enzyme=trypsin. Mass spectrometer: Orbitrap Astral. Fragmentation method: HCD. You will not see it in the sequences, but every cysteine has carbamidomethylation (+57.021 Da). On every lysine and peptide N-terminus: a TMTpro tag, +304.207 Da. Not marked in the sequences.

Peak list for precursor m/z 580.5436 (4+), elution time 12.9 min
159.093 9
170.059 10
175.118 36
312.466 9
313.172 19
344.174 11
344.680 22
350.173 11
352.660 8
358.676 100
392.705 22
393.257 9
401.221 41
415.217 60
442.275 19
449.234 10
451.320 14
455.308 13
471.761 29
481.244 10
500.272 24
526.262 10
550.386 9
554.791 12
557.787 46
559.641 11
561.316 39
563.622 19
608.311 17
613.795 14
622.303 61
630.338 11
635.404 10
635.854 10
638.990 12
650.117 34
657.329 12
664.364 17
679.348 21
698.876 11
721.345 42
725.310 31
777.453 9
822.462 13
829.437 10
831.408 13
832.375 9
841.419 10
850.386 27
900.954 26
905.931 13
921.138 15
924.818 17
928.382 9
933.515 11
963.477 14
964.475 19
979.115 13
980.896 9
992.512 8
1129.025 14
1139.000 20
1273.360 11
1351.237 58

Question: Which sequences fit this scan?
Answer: HCNLLGDELLECLSWR 0.99

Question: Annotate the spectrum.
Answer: 358.676 [b3^2], 622.303 [b8^2], 415.217 [b4^2], 557.787 [b7^2], 721.345 [y5], 561.316 [y4], 175.118 [y1], 471.761 [b5^2], 850.386 [y6], 500.272 [b6^2], 442.275 [b1], 613.795 [b8-NH3^2], 963.477 [y7], 344.174 [y2-NH3], 829.437 [b4], 832.375 [y6-H2O], 159.093 [Imm-W], 352.660 [y5-NH3^2]